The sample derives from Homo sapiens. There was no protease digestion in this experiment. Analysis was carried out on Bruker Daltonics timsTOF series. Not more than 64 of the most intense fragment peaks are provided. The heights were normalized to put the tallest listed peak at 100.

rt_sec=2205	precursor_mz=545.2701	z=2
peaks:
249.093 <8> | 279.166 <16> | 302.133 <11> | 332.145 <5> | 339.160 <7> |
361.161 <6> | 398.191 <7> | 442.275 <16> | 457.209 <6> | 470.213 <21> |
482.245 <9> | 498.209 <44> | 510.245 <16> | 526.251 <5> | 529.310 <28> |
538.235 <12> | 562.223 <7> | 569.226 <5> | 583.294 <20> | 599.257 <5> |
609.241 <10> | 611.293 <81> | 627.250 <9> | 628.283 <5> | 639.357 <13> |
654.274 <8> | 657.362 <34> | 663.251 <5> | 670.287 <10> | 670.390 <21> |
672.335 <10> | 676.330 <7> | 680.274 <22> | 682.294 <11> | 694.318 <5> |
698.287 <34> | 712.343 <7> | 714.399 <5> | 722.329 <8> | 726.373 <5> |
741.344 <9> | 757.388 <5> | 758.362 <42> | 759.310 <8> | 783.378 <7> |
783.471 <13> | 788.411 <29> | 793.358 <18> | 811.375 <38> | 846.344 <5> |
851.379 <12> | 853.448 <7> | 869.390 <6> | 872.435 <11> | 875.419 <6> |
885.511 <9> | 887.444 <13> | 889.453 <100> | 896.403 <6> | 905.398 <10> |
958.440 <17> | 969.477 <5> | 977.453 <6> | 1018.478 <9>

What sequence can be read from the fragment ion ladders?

Precursor: m/z 545.2701; charge: 2+; neutral mass: 1088.526 Da.

Series: y; read from: C-terminus; start: water plus a proton (19.018):
y2 279.166: +260.148 = possibly F + L/I (order not shown)
y4 529.310: +250.144 = possibly H + L/I (order not shown)
y5 657.362: +128.052 = Q
y6 788.411: +131.049 = M
y7 889.453: +101.042 = T
y8 1018.478: +129.025 = E
MH+ - last y ion: 71.05 = A

For the b series, read from the N-terminus and start from a proton (1.007):
b ion 302.133: +301.126 = possibly D + W (order not shown)
b ion 698.287: +396.154 = a stretch of undetermined residues
b ion 811.375: +113.088 = L/I
b ion 958.440: +147.065 = F
Gap between the last b ion and the whole peptide (MH+, less water): 113.08 = L/I

Given the precursor mass, the b ion at 698.287 and the y ion at 529.310 break bonds that are 137.06 apart: H

Peptide matched to the spectrum: AETMQHIFL, computed mass 1088.532 Da. The masses do not tell L from I, so that choice is not read from the ladders.

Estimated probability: 99%
Peak annotations:
279.166	y2
302.133	b3
498.209	int(TMQH)
510.245	int(MQHI)
529.310	y4
657.362	y5
670.287	a6
680.274	b6-18
698.287	b6
783.378	a7
788.411	y6
793.358	b7-18
811.375	b7
872.435	y7-17
889.453	y7
958.440	b8
1018.478	y8